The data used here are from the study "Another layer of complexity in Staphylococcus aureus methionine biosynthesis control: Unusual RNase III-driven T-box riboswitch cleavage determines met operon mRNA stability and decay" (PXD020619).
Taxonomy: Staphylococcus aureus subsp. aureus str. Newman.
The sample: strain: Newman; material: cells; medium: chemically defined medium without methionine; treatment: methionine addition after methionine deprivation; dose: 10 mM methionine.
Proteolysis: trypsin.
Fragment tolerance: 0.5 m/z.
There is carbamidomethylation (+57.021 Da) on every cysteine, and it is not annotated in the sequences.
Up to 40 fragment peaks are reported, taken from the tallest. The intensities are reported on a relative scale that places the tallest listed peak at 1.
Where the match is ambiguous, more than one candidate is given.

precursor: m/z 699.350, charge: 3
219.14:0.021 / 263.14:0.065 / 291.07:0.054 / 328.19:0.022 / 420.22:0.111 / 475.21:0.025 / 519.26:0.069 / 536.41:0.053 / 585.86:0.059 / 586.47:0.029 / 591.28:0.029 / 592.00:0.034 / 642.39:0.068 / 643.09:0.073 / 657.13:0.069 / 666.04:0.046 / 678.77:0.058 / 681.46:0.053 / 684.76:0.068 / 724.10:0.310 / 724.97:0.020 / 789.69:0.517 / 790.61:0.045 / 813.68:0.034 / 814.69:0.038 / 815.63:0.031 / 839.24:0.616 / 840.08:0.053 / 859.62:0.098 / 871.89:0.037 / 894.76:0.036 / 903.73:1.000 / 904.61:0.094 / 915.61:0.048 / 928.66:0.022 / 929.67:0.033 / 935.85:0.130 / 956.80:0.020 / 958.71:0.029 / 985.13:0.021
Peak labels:
915.61	y8
536.41	y9^2+ +R
585.86	y10^2+ +V
642.39	y11^2+ +I
724.10	y12^2+ +Y
789.69	y13^2+ +M
839.24	y14^2+ +V
903.73	y15^2+ +E
985.13	y16^2+ +Y
291.07	b2 +[Delta:H(2)C(2)]-TY
420.22	b3 +E
519.26	b4 +V
263.14	a2
Peptide candidates: {"[Delta:H(2)C(2)]-TYEVMYIVRPNIEEDAK": "more likely than not, 75%"}